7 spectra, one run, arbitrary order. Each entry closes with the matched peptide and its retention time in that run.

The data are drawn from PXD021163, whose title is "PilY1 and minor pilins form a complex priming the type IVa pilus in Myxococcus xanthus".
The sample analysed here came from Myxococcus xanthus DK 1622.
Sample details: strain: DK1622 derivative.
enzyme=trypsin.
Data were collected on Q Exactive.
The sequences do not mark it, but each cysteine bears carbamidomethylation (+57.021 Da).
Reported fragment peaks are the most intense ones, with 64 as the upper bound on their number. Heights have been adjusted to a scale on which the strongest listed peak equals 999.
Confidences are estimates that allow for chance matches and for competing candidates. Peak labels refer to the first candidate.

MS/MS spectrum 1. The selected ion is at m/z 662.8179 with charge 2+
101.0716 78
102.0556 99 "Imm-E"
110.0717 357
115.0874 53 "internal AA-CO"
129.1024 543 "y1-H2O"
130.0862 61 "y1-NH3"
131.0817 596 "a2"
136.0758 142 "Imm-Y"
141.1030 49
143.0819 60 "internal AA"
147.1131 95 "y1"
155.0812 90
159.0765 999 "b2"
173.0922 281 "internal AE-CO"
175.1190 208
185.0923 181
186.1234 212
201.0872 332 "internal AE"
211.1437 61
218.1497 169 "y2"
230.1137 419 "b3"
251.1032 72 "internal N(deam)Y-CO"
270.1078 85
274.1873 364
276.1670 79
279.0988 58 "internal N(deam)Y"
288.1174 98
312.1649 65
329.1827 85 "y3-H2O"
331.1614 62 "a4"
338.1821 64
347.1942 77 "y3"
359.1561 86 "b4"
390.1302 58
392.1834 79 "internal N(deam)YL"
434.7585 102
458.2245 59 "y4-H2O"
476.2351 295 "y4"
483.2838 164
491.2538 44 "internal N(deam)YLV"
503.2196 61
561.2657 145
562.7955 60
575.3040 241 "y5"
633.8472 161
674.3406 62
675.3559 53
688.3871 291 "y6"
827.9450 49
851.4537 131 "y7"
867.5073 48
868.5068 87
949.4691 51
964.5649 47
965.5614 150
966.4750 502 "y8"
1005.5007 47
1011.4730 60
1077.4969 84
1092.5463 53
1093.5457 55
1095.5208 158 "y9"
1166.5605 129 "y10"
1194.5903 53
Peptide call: SAAEN(deam)YLVEEAK
Match confidence: 99%
Competing matches: none found
RT (min): 33.9

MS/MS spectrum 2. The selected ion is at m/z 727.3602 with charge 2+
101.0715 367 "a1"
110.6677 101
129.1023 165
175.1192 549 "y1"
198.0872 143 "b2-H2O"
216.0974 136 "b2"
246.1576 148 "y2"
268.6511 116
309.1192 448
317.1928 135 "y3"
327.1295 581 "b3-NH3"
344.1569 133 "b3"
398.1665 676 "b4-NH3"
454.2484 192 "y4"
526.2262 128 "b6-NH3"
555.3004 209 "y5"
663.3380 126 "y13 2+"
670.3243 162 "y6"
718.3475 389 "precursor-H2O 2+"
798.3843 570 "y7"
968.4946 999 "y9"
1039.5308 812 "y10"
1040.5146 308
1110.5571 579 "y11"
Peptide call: QSQAAGLQDTHAAR
Match confidence: 99%
Competing matches: none found
RT (min): 11.0

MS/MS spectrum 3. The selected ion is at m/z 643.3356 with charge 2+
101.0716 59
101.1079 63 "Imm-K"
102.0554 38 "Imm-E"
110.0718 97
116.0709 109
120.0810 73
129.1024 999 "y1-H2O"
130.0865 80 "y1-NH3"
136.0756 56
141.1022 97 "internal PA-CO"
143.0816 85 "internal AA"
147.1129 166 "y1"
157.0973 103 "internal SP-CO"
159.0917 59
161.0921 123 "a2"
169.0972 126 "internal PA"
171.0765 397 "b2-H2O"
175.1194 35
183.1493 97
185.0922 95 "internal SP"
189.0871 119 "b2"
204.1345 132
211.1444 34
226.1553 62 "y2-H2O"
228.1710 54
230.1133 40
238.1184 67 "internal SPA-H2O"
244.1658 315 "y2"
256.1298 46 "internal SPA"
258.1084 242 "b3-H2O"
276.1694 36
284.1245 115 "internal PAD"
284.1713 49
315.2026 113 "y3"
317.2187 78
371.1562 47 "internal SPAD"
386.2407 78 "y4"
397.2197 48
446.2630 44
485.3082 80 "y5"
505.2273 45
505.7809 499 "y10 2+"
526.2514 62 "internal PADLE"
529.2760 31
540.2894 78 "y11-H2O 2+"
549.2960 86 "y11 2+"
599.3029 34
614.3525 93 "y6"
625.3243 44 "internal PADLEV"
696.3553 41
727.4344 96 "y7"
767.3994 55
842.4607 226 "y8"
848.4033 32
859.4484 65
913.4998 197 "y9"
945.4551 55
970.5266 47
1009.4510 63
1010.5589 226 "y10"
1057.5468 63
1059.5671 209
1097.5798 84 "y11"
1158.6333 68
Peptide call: STSPADLEVAAPK
Match confidence: 99%
Competing matches: none found
RT (min): 38.9

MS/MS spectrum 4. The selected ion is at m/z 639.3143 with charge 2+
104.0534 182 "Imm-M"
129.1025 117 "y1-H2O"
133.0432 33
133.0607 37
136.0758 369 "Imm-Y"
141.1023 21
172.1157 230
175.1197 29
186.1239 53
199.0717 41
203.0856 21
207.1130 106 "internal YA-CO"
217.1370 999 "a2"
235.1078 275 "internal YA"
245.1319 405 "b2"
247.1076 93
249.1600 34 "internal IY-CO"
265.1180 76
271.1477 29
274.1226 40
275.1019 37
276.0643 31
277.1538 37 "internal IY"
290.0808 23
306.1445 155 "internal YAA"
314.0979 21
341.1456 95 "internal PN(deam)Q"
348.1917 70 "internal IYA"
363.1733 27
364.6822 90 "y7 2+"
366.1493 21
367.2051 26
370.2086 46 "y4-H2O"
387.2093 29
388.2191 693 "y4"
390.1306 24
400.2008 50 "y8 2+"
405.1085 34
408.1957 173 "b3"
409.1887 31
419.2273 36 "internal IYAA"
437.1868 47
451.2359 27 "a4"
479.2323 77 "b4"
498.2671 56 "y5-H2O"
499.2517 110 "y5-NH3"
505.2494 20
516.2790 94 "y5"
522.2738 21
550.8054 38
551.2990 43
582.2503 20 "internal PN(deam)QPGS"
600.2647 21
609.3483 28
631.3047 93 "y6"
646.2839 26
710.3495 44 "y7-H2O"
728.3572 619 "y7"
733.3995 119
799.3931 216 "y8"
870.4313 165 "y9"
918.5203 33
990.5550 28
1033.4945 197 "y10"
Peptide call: MIYAAPN(deam)QPGSK
Match confidence: 99%
Competing matches: none found
RT (min): 29.9

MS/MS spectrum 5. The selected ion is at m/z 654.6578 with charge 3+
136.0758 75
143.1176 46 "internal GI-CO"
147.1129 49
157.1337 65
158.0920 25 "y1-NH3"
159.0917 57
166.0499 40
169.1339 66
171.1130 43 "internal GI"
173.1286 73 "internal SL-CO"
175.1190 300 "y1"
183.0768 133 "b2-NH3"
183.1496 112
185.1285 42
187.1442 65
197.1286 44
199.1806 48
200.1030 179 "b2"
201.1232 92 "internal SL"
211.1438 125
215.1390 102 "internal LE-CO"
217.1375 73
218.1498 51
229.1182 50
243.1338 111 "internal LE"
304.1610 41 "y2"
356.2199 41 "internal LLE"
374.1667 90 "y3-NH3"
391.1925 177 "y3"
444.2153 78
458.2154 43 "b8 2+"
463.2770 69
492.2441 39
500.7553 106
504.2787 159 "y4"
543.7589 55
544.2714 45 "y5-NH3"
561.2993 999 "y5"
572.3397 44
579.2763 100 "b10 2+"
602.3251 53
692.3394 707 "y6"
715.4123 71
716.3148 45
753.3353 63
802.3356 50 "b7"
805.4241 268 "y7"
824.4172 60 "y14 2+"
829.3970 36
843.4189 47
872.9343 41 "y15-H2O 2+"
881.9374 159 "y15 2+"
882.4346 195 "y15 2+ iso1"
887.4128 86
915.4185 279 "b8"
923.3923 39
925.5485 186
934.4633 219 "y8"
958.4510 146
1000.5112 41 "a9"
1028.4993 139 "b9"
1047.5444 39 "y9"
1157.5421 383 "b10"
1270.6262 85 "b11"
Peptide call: AQN(deam)DRESLLELMGISER
Match confidence: 98%
Competing matches: none found
RT (min): 88.6

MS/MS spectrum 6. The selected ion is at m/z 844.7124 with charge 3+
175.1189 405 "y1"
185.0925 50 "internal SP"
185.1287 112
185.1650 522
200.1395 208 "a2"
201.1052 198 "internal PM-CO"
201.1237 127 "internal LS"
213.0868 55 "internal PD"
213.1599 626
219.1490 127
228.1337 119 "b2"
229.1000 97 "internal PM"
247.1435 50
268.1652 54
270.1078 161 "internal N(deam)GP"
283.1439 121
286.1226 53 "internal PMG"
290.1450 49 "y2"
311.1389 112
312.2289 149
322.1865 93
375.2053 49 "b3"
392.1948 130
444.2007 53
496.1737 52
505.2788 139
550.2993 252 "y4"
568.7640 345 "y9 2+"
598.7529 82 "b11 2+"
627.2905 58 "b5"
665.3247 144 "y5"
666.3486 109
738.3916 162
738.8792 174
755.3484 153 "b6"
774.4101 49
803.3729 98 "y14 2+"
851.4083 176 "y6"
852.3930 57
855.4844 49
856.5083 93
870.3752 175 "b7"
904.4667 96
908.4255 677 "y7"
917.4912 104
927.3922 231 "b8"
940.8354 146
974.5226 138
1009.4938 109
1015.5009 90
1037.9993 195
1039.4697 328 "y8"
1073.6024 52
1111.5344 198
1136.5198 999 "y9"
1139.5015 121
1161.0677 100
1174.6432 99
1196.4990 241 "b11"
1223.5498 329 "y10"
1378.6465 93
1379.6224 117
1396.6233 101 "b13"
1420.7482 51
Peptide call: NLFHDQN(deam)GPDGLSPMGWDFIDR
Match confidence: 99%
Competing matches: none found
RT (min): 95.0

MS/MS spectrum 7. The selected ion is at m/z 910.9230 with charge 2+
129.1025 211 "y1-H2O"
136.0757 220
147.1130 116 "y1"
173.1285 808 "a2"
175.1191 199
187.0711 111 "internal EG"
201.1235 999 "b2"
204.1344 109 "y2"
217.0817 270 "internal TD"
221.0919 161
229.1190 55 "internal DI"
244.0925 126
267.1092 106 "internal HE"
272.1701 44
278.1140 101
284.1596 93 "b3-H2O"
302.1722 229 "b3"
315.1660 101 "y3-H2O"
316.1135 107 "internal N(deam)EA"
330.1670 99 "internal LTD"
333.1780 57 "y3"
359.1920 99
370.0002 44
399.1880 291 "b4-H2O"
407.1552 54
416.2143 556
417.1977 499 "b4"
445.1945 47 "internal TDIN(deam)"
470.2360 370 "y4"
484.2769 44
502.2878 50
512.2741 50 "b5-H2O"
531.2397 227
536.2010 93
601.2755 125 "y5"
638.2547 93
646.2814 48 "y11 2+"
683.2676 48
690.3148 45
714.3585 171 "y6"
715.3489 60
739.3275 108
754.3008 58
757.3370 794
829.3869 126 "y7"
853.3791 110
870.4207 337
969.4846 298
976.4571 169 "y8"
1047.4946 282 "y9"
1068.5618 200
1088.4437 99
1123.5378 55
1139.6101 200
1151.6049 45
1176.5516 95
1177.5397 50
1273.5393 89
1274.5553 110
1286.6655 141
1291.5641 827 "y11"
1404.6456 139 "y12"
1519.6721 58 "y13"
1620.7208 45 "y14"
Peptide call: SLTDIN(deam)EAFDLMHEGK
Match confidence: 95%
Competing matches: none found
RT (min): 68.8